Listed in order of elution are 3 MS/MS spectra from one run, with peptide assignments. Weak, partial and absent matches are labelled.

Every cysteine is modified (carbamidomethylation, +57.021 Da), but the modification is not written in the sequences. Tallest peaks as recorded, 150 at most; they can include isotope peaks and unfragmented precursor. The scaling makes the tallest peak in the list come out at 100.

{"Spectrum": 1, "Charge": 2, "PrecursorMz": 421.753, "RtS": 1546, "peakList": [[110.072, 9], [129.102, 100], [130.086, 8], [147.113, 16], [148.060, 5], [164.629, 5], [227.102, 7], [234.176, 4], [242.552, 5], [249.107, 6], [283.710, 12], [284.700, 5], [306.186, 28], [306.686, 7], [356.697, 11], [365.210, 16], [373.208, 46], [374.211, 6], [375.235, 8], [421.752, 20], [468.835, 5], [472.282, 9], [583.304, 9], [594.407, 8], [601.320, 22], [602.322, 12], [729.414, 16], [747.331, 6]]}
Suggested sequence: LKEVPEK, 95%
Labelled peaks: 147.113 = y1 | 373.208 = y3 | 472.282 = y4 | 601.320 = y5 | 729.414 = y6 | 365.210 = y6++ | 129.102 = y1-H2O | 130.086 = y1-NH3 | 583.304 = y5-H2O | 356.697 = y6-NH3++ | 421.752 = p++ | 227.102 = internal PE | 374.211 = y3 13C | 602.322 = y5 13C

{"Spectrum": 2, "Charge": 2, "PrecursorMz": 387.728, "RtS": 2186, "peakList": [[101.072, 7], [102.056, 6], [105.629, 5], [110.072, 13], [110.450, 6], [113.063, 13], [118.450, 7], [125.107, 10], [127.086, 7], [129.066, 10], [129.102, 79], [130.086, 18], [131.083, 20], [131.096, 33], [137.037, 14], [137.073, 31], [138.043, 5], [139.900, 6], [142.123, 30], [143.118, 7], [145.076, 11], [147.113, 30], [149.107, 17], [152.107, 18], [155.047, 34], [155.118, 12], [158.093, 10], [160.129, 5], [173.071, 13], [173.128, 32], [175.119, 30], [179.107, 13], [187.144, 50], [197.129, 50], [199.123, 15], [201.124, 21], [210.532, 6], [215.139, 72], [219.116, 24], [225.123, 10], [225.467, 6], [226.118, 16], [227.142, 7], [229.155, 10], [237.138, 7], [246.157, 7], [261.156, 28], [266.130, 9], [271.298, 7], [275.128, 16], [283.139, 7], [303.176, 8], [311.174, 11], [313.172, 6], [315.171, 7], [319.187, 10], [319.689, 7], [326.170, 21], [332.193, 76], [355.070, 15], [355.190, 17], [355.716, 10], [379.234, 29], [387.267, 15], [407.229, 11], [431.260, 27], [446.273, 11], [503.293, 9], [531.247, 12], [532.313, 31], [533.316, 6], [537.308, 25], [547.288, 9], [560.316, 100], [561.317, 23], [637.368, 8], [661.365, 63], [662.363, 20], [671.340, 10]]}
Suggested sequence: LTGSIQR, 80%
Labelled peaks: 175.119 = y1 | 303.176 = y2 | 503.293 = y4 | 560.316 = y5 | 661.365 = y6 | 215.139 = b2 | 158.093 = y1-NH3 | 197.129 = b2-H2O | 187.144 = a2 | 101.072 = immonium Q | 561.317 = y5 13C | 662.363 = y6 13C

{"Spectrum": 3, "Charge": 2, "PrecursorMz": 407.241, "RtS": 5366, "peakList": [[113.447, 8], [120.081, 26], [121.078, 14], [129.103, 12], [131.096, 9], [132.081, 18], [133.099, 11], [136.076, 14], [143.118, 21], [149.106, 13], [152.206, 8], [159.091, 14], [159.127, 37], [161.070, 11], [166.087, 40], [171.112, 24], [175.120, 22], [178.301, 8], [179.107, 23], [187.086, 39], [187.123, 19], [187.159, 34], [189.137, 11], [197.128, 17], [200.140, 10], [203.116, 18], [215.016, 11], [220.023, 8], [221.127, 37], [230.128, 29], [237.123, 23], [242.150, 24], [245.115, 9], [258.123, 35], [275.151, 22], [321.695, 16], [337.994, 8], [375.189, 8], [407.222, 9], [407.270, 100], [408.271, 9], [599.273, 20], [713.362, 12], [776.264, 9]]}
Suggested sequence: none found

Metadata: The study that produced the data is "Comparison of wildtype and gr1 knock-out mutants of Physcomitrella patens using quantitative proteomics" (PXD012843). The sample analysed here came from Physcomitrium patens. The study asks how loss of the plastid/mitochondrial glutathione reductase GR1 affects the moss proteome and redox balance. Wild-type background (redox sensor line) and gr1 knockout protonema were metabolically labelled with 15N and mixed, under low light or after 1 h of high light, with one label swap per light condition. 15N metabolic labelling of protonema, mill homogenisation, SDS extraction, FASP tryptic digestion; nanoLC C18 50 cm gradient on Q Exactive Plus, positive mode, top-12 HCD data-dependent acquisition. Sample details: material: protonema; treatment: high light; time: 1 h; mixed genotypes: wild type background (plastid roGFP2 sensor line) and gr1 knockout. Enzymatic digestion was performed using trypsin. The technique used to fragment the peptides was HCD.